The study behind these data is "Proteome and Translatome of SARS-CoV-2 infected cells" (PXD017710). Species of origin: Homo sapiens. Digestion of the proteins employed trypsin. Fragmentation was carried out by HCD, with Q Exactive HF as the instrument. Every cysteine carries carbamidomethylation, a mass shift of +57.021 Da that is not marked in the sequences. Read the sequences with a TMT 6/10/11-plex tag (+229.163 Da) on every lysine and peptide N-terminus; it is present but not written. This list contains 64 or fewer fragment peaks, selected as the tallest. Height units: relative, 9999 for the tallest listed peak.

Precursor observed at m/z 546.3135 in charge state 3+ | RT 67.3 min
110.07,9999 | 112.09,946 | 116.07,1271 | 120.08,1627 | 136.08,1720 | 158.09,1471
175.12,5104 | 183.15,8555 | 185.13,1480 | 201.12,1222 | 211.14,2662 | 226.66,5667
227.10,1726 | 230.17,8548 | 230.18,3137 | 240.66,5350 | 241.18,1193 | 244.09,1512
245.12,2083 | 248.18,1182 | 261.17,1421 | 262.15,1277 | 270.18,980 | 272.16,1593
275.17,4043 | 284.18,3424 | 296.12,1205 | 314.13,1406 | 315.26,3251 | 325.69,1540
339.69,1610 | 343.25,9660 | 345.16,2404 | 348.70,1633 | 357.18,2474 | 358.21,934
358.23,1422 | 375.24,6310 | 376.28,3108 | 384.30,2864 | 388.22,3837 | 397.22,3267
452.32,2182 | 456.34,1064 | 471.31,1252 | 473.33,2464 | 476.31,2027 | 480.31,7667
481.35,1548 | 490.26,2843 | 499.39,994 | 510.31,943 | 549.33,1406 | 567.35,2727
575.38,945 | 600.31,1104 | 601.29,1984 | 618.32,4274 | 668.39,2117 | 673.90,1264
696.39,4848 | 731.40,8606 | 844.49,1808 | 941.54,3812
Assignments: 175.12 y1 +R, 262.15 y2 +S, 375.24 y3 +L, 490.26 y4 +D, 618.32 y5 +Q, 731.40 y6 +L, 844.49 y7 +I, 941.54 y8 +P, 343.25 b1 +L, 480.31 b2 +H, 240.66 b2^2, 567.35 b3 +S, 284.18 b3^2, 696.39 b4 +E, 348.70 b4^2, 397.22 b5^2 +P, 510.31 b7^2 +IL, 158.09 y1-NH3, 245.12 y2-NH3, 358.21 y3-NH3, 600.31 y5-H2O, 601.29 y5-NH3, 549.33 b3-H2O, 275.17 b3-H2O^2, 339.69 b4-H2O^2, 388.22 b5-H2O^2, 315.26 a1, 452.32 a2, 668.39 a4, 183.15 int PI-CO, 201.12 int LS, 211.14 int PI, 227.10 int EP, 244.09 int QD, 296.12 int SEP-H2O, 314.13 int SEP, 357.18 int LQD, 110.07 Imm-H, 112.09 Imm-R-NH3, 230.17 cleaved tag
Suggested sequence: LHSEPILQDLSR (prob. 99%)
Molecular formula: C69[13C]4H122N19[15N]O22 | Share of listed intensity explained: 76% | Backbone bonds with an ion: 11 of 11 | Protein: DNA-directed RNA polymerase, mitochondrial (POLRMT, O00411) | Protein's organism: Homo sapiens | Observed mass: 1635.919 Da